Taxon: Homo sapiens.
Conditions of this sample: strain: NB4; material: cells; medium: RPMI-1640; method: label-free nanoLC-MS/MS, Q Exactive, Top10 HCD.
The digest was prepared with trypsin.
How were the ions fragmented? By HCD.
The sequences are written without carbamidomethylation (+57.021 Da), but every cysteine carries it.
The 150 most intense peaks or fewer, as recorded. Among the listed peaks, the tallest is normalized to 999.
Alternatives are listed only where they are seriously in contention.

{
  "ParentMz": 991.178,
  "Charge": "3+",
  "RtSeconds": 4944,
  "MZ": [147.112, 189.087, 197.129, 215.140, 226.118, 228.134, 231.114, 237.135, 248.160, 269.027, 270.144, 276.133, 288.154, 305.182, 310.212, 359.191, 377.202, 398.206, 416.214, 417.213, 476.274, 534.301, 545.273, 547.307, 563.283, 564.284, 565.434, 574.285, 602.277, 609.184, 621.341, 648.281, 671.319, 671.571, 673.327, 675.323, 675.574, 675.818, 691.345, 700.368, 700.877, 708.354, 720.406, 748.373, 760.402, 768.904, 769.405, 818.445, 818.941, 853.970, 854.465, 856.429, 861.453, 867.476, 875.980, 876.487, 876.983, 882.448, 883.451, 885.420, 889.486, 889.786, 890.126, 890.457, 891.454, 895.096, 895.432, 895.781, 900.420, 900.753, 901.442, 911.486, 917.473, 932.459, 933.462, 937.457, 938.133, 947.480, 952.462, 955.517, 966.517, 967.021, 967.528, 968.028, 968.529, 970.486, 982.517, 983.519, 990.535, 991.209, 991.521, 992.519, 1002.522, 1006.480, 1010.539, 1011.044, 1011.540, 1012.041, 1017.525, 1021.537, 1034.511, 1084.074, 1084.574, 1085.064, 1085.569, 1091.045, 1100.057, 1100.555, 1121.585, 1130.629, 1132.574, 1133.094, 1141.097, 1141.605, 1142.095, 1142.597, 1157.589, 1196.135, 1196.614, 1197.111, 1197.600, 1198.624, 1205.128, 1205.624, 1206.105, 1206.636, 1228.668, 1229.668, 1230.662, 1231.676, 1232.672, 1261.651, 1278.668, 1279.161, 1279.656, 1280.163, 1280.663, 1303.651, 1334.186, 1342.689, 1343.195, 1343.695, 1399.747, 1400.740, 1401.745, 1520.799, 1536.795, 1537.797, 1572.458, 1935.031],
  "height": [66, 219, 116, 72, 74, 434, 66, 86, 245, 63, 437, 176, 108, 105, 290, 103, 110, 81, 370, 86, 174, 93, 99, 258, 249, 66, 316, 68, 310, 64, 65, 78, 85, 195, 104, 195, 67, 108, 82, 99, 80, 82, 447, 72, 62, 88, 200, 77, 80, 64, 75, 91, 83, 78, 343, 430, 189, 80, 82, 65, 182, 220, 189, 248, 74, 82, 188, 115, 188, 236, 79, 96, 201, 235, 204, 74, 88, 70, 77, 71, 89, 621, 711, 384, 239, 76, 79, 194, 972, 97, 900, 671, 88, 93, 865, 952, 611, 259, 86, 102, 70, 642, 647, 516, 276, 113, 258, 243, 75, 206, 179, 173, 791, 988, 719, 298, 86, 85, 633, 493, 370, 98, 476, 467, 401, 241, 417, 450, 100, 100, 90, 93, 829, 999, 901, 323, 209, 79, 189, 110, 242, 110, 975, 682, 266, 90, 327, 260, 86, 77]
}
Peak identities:
  147.112 y1
  189.087 b2
  228.134 internal VQ
  237.135 internal VH
  248.160 y2
  270.144 b3-H2O
  276.133 internal QF
  288.154 b3
  359.191 y3-H2O
  377.202 y3
  398.206 b4-H2O
  416.214 b4
  417.213 b4 iso1
  476.274 y4
  534.301 internal PTVVH
  545.273 b5-H2O
  547.307 y5
  563.283 b5
  564.284 b5 iso1
  673.327 b6-H2O
  691.345 b6
  700.368 y13++
  760.402 y14-NH3++
  768.904 y14++
  818.445 y15++
  818.941 y15++ iso1
  889.486 y8
  952.462 b8
  967.021 y18++
  967.528 y18++ iso1
  968.028 y18++ iso2
  968.529 y18++ iso3
  1010.539 y19++
  1011.044 y19++ iso1
  1011.540 y19++ iso2
  1012.041 y19++ iso3
  1084.074 y20++
  1084.574 y20++ iso1
  1130.629 y10
  1132.574 y21-NH3++
  1141.097 y21++
  1141.605 y21++ iso1
  1196.135 y22-H2O++
  1196.614 y22-NH3++
  1197.111 y22-NH3++ iso1
  1205.128 y22++
  1205.624 y22++ iso1
  1278.668 y23++
  1279.161 y23++ iso1
  1279.656 y23++ iso2
  1280.163 y23++ iso3
  1334.186 y24-NH3++
  1342.689 y24++
  1343.195 y24++ iso1
  1343.695 y24++ iso2
  1399.747 y13
  1400.740 y13 iso1
  1401.745 y13 iso2
  1536.795 y14
  1537.797 y14 iso1
Assignment: TSVQFQNFSPTVVHPGDLQTQLAVQ[Deamidated]TK, almost certain
Molecular formula: C132H207N35O43; Calculated monoisotopic mass: 2970.5087 Da; Intensity explained: 56%; Protein match: AP-2 complex subunit alpha-1 (AP2A1, O95782); Position in protein: 784-810; Taxon: Homo sapiens; Neutral mass: 2970.512 Da; Order not shown by the fragments: T1-S2, P10-V12, P15-D17, L18-Q19, T20-L22